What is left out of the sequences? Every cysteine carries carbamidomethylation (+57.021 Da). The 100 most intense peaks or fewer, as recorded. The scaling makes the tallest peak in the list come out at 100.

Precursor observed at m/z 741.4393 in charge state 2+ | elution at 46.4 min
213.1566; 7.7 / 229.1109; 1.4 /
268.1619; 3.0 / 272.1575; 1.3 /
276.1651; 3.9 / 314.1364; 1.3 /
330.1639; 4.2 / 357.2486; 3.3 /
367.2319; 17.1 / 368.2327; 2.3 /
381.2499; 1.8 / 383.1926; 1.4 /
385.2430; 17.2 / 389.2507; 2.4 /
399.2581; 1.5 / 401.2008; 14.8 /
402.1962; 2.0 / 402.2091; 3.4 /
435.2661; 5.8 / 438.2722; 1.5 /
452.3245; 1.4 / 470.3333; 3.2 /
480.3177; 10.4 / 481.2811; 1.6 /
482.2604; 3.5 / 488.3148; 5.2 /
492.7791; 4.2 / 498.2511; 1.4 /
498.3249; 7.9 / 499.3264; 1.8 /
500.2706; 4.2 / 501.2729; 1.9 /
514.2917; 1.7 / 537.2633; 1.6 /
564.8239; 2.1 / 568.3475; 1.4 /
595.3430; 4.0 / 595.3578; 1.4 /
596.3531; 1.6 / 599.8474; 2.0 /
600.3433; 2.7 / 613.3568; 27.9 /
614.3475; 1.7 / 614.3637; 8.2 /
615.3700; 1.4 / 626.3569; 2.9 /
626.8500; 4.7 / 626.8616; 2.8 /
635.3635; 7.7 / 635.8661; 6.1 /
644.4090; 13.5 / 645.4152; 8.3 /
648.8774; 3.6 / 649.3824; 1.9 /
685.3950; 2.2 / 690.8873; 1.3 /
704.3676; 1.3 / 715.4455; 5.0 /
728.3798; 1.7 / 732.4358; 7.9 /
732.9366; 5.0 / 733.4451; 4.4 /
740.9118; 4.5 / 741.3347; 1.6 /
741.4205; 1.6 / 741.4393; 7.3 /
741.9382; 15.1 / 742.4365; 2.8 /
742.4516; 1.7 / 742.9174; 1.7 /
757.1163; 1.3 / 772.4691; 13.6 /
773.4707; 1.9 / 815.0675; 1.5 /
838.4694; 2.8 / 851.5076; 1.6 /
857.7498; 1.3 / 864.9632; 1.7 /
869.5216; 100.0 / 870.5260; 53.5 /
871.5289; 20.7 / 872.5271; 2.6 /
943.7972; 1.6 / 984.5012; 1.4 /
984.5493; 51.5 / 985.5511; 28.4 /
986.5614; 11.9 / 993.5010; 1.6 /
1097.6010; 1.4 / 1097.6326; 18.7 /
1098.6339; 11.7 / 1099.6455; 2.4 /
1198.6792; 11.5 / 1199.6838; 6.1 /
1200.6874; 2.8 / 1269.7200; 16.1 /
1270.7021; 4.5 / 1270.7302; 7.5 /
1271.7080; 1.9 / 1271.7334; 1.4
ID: IVATLDPGAGVVITR, probability 99%
Modified residues: none; Molecular formula: C66H116N18O20; Monoisotopic mass: 1480.8613 Da; Intensity explained: 86%; Source protein: Butyrate:acetyl-CoA coenzyme A-transferase (NEF87_002049, A0ABY6HTJ0); Position in protein: 375-389; Neutral mass: 1480.864 Da; Residues the ladder does not order: I1-V2, G10-V11, T14-R15
Ions assigned: 213.1566: b2; 276.1651: y2; 330.1639: internal TLD; 357.2486: a4; 367.2319: b4-18; 368.2327: b4-18+i; 383.1926: internal LDPG; 385.2430: b4; 389.2507: y3; 401.2008: internal ATLD; 435.2661: y9^2; 470.3333: a5; 480.3177: b5-18; 481.2811: internal PGAGVV; 488.3148: y4; 492.7791: y10^2; 498.3249: b5; 499.3264: b5+i; 595.3430: b6-18; 599.8474: y12^2; 600.3433: y12^2+i; 613.3568: b6; 614.3637: b6+i; 615.3700: b6+2i; 626.3569: y13-18^2; 626.8500: y13-17^2; 626.8616: y13-18^2+i; 635.3635: y13^2; 635.8661: y13^2+i; 644.4090: y6; 645.4152: y6+i; 715.4455: y7; 732.4358: parent-18^2; 732.9366: parent-18^2+i; 733.4451: parent-18^2+2i; 741.4393: parent^2; 772.4691: y8; 773.4707: y8+i; 838.4694: b9; 851.5076: y9-18; 869.5216: y9; 870.5260: y9+i; 871.5289: y9+2i; 872.5271: y9+3i; 984.5493: y10; 985.5511: y10+i; 986.5614: y10+2i; 1097.6326: y11; 1098.6339: y11+i; 1099.6455: y11+2i; 1198.6792: y12; 1199.6838: y12+i; 1200.6874: y12+2i; 1269.7200: y13; 1270.7302: y13+i; 1271.7334: y13+2i

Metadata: Organism of origin: Candidatus Lokiarchaeum ossiferum. Sample details: material: formaldehyde-crosslinked cell lysate; treatment: anti-Lokiactin antibody pull-down; extract: immunoprecipitation, on-bead digest. Proteins were cut into peptides with trypsin. Run on timsTOF HT.